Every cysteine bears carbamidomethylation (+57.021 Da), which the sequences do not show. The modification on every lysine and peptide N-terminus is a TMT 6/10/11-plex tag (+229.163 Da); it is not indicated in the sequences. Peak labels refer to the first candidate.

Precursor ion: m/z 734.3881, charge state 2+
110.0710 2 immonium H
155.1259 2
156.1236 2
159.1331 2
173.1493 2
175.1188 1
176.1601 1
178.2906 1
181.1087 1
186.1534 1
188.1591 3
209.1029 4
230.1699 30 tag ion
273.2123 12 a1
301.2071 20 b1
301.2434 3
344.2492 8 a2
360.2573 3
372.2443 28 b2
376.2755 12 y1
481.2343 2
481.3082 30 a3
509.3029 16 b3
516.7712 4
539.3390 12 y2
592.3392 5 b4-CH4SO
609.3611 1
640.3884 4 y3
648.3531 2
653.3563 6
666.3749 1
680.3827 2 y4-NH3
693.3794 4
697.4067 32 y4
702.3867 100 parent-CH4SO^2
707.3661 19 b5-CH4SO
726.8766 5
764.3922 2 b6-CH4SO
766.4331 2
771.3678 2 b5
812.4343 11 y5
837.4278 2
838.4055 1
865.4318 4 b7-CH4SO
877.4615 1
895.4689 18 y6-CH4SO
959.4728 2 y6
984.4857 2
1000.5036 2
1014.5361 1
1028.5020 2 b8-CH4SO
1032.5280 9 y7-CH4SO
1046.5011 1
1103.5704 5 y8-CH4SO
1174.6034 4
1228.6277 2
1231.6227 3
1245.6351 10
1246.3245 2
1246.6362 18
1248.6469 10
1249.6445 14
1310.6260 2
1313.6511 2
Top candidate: AAHM[Oxidation]DGTYK
Match confidence: 99%
PTMs: oxidation on M4
Molecular formula: C58[13C]8H104N14[15N]2O19S
Precursor error: +1.6 ppm
Termini: one end was not made by the enzyme
Order taken from the database: none

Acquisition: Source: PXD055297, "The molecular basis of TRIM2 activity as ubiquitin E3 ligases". Species listed for the study: Homo sapiens and Mus musculus. Sample conditions: method: TMT isobaric labelling, high pH reversed-phase fractionation, nanoLC-MS/MS DDA; fraction: fraction 11. The digestion used trypsin. Tandem mass spectra were obtained by HCD.